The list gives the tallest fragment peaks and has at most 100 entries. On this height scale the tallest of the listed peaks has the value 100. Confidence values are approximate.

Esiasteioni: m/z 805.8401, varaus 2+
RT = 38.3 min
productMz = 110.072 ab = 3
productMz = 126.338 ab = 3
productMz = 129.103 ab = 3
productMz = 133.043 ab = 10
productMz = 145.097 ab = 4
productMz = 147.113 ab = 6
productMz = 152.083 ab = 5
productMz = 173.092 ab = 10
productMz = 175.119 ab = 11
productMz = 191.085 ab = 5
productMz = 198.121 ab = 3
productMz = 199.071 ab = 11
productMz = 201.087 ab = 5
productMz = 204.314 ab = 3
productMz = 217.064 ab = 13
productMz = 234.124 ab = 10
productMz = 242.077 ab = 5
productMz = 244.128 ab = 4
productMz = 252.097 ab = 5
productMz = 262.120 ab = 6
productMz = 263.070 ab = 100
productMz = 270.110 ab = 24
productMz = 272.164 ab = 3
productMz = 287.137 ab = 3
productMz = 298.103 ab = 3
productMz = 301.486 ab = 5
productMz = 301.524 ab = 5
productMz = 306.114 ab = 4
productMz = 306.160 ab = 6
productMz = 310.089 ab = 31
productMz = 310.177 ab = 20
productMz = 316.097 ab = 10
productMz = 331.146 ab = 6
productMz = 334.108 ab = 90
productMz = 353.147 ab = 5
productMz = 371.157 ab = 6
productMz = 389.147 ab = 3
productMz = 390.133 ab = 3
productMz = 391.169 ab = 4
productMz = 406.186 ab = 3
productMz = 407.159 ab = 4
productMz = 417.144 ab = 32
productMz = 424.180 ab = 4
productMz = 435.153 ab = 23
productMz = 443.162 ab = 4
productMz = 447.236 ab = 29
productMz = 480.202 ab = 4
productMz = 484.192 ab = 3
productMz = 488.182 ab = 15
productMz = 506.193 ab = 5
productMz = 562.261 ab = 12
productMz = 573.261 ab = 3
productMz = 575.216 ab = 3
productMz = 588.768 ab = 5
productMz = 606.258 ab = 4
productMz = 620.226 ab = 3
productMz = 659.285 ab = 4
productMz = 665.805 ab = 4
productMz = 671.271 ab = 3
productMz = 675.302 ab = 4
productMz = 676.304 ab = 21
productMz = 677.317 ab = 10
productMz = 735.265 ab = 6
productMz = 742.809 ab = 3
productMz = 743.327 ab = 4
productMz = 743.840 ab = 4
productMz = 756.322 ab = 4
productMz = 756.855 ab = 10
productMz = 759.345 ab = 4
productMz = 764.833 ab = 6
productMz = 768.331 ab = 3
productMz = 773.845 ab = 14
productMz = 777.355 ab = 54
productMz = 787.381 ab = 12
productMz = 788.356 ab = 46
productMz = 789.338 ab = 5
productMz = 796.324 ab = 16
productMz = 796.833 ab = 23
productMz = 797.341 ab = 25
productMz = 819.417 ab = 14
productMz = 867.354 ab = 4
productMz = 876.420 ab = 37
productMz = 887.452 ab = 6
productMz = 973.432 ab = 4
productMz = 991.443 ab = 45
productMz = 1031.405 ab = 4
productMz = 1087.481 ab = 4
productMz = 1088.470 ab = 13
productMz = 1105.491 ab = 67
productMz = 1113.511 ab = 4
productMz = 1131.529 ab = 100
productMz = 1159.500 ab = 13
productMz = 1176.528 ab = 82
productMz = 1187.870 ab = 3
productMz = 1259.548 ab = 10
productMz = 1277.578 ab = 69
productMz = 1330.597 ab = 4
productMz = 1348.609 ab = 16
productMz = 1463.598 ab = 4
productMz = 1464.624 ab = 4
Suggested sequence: M[Oxidation]DATANDVTNDHYK, probability 0.99
Modifications: oxidation on M1
Molecular formula: C65H99N19O27S
Calculated mass: 1609.6679 Da
Precursor error: -1.4 ppm
Stretches of unproven order: M1-D2
Fragment ions: 147.113 [y1] | 310.177 [y2] | 447.236 [y3] | 562.261 [y4] | 676.304 [y5] | 777.355 [y6] | 876.420 [y7] | 991.443 [y8] | 1105.491 [y9] | 1176.528 [y10] | 588.768 [y10++] | 1277.578 [y11] | 1348.609 [y12] | 263.070 [b2] | 334.108 [b3] | 435.153 [b4] | 506.193 [b5] | 620.226 [b6] | 735.265 [b7] | 129.103 [y1-H2O] | 659.285 [y5-NH3] | 759.345 [y6-H2O] | 973.432 [y8-H2O] | 1087.481 [y9-H2O] | 1088.470 [y9-NH3] | 1159.500 [y10-NH3] | 1259.548 [y11-H2O] | 1330.597 [y12-H2O] | 665.805 [y12-H2O++] | 199.071 [b2-CH4SO] | 270.110 [b3-CH4SO] | 316.097 [b3-H2O] | 371.157 [b4-CH4SO] | 417.144 [b4-H2O] | 488.182 [b5-H2O] | 1031.405 [b10-H2O] | 306.114 [a3] | 407.159 [a4] | 773.845 [prec-CH4SO++] | 796.833 [prec-H2O++] | 797.341 [prec-NH3++] | 145.097 [AT-CO internal] | 173.092 [AT internal] | 244.128 [ATA internal] | 287.137 [TAN internal] | 110.072 [imm H]

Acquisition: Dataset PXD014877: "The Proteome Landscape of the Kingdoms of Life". Cleaved with trypsin. Spectra from Q Exactive, fragmentation method HCD.